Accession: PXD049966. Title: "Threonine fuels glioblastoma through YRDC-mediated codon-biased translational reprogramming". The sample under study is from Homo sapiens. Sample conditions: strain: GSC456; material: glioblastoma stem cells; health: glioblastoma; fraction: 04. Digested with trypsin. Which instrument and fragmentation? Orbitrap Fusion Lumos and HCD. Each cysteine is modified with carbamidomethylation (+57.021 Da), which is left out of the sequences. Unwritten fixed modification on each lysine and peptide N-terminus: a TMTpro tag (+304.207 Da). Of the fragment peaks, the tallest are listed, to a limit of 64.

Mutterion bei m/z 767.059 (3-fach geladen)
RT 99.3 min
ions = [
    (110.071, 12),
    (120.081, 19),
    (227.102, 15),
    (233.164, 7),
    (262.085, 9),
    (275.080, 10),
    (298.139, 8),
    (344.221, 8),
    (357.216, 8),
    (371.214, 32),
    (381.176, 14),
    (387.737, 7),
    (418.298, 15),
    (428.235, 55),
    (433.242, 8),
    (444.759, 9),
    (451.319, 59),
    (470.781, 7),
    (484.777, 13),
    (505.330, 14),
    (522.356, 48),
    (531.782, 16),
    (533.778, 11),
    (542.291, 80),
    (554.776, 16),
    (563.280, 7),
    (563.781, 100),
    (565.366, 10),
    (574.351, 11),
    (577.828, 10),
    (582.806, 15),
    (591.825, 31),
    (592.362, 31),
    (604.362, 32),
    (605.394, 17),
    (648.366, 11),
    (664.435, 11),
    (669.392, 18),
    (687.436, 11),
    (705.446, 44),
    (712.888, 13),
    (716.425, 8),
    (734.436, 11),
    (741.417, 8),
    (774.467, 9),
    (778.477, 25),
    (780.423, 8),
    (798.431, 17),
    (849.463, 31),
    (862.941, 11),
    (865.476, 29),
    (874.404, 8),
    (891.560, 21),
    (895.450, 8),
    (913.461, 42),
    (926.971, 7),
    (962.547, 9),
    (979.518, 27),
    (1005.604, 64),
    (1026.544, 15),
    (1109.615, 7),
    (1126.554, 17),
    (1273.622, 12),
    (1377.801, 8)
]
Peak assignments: imm(F) 120.08, y1 451.32, b2 505.33, y2 522.36, b3-H2O 574.35, b3 592.36, y3-CH4SO 605.39, y3 669.39, b4-H2O 687.44, b4 705.45, y4-CH4SO 734.44, y4-H2O 780.42, y4 798.43, y5-CH4SO 849.46, b5 865.48, y5-H2O 895.45, y5 913.46, y6-CH4SO 962.55, b6 979.52, y6 1026.54, y7-CH4SO 1109.62, b7 1126.55, b8 1273.62
Top hit: SLSLCNM[Oxidation]FLDEM[Oxidation]AK
Certainty: very high, 98%
Mods: oxidation on M7 and oxidation on M12 | Molecular formula: C86[13C]14H165N19[15N]4O31S3 | Calculated mass: 2298.1555 Da | Share of listed intensity explained: 40% | Cleavages seen: 12 of 13 | From protein: Nck-associated protein 1 (NCKAP1, Q9Y2A7) | Protein positions: 595-608 | Organism: Homo sapiens